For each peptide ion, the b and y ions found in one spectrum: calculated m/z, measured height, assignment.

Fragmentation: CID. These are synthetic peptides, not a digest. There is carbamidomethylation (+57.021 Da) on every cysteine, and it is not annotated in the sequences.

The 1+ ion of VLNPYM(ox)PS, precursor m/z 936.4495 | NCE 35
350.138, 20 y(3)
587.319, 10 b(5)
610.254, 310 y(5)
724.297, 160 y(6)
734.354, 1000 b(6)
831.407, 20 b(7)

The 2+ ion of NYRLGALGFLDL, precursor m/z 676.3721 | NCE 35
247.129, 90 y(2)
278.114, 20 b(2)
360.213, 80 y(3)
423.235, 40 b(8)^2
434.215, 190 b(3)
496.769, 230 b(9)^2
507.281, 100 y(4)
537.819, 140 y(10)^2
547.299, 140 b(4)
553.311, 330 b(10)^2
564.303, 190 y(5)
604.320, 100 b(5)
610.825, 1000 b(11)^2
619.351, 110 y(11)^2
748.424, 60 y(7)
788.441, 410 b(7)
805.445, 70 y(8)
845.463, 110 b(8)
918.529, 120 y(9)
992.531, 320 b(9)
1074.631, 110 y(10)
1105.615, 250 b(10)
1220.642, 30 b(11)

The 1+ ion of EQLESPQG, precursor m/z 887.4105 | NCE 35
301.151, 1000 y(3)
371.193, 60 b(3)
388.183, 560 y(4)
500.235, 70 b(4)
517.225, 160 y(5)
587.267, 580 b(5)
630.309, 260 y(6)
684.320, 50 b(6)
812.378, 410 b(7)

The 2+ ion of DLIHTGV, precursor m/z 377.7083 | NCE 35
118.086, 20 y(1)
175.108, 20 y(2)
229.118, 390 b(2)
276.155, 40 y(3)
320.195, 20 y(6)^2
342.202, 40 b(3)
413.214, 120 y(4)
479.261, 50 b(4)
526.298, 1000 y(5)
637.330, 50 b(6)

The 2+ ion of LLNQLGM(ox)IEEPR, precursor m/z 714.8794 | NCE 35
227.175, 20 b(2)
272.172, 410 y(2)
341.218, 30 b(3)
401.214, 270 y(3)
424.203, 20 y(7)^2
469.277, 120 b(4)
530.257, 260 y(4)
544.774, 20 y(9)^2
582.361, 290 b(5)
601.795, 570 y(10)^2
639.382, 30 b(6)
643.341, 170 y(5)
658.337, 50 y(11)^2
786.418, 60 b(7)
790.376, 100 y(6)
847.398, 1000 y(7)
899.502, 110 b(8)
960.482, 320 y(8)
1028.544, 260 b(9)
1088.541, 100 y(9)
1157.587, 340 b(10)
1202.583, 80 y(10)

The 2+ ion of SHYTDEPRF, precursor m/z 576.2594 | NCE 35
225.098, 590 b(2)
388.162, 370 b(3)
419.240, 760 y(3)
489.209, 70 b(4)
493.720, 90 b(8)^2
532.743, 180 y(8)^2
548.283, 320 y(4)
604.236, 240 b(5)
663.310, 120 y(5)
733.279, 410 b(6)
764.357, 540 y(6)
927.421, 1000 y(7)